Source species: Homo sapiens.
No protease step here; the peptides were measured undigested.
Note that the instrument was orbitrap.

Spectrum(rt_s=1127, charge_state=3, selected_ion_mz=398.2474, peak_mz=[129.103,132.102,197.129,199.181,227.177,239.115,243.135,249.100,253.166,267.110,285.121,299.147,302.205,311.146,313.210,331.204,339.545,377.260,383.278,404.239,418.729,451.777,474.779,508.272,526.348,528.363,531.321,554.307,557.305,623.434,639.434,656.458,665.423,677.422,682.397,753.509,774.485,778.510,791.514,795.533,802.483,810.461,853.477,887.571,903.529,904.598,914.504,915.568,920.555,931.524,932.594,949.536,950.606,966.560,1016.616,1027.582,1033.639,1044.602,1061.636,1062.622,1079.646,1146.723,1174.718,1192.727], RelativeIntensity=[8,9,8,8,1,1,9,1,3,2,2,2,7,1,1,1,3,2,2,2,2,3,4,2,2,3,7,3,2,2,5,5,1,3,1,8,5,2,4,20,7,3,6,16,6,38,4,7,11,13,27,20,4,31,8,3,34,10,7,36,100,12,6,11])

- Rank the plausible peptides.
  LIRQKRHEL
Assignment confidence: 0.99

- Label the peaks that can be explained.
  [(132.10, "y1"), (199.18, "a2"), (227.18, "b2"), (239.12, "int(HE-CO)"), (243.14, "y2-H2O"), (249.10, "int(HE-H2O)"), (267.11, "int(HE)"), (383.28, "b3"), (474.78, "y7-H2O^2"), (526.35, "int(IRQK)"), (531.32, "b8^2"), (554.31, "y4"), (639.43, "b5"), (682.40, "y5"), (778.51, "b6-NH3"), (795.53, "b6"), (810.46, "y6"), (904.60, "a7"), (915.57, "b7-NH3"), (932.59, "b7"), (949.54, "y7-NH3"), (966.56, "y7"), (1033.64, "a8"), (1044.60, "b8-NH3"), (1061.64, "b8"), (1062.62, "y8-NH3"), (1079.65, "y8"), (1192.73, "parent")]

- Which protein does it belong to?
  Protein SCAF11 (SCAF11, Q99590), residues 223 to 231.

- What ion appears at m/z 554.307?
  m/z: 554.307 | Ion: y4 | Description: the last 4 residues (RHEL), charge 1+

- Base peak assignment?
  At m/z 1079.646: y8, corresponding to the last 8 residues (IRQKRHEL), charge 1+.

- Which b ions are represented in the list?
  b2, b3, b5, b6, b7 and b8.